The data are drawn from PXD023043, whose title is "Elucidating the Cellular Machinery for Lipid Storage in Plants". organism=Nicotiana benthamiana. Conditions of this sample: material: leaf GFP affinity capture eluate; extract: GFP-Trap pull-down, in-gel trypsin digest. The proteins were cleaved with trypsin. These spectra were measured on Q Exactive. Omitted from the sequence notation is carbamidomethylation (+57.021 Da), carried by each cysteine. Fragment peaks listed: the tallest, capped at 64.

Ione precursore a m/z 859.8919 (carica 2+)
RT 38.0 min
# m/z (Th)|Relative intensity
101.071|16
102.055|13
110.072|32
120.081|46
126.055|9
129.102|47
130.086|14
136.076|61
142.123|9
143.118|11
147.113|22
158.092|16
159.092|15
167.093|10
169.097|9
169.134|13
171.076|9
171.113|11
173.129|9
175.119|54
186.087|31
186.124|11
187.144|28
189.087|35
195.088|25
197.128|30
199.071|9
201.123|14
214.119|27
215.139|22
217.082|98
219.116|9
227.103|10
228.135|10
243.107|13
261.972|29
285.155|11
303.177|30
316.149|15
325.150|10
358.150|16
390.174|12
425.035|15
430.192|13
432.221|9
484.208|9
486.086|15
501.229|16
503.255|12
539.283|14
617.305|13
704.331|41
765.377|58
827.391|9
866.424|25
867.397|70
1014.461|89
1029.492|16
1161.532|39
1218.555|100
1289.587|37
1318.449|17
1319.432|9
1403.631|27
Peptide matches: {"SEVNAGFFYSNAEQR": "confident"}
Mods: none
Explained intensity: 62%
Cleavages seen: 13 of 14
Observed mass: 1717.769 Da
Identified fragments: 175.119 = y1 +R, 303.177 = y2 +Q, 432.221 = y3 +E, 503.255 = y4 +A, 617.305 = y5 +N, 704.331 = y6 +S, 867.397 = y7 +Y, 1014.461 = y8 +F, 1161.532 = y9 +F, 1218.555 = y10 +G, 1289.587 = y11 +A, 1403.631 = y12 +N, 217.082 = b2 +SE, 316.149 = b3 +V, 430.192 = b4 +N, 501.229 = b5 +A, 158.092 = y1-NH3, 199.071 = b2-H2O, 484.208 = b5-NH3, 189.087 = a2, 186.087 = internal-NA, 186.124 = internal-VN-CO, 214.119 = internal-VN, 243.107 = internal-NAG, 285.155 = internal-VNA, 390.174 = internal-NAGF, 101.071 = imm Q, 102.055 = imm E, 120.081 = imm F, 136.076 = imm Y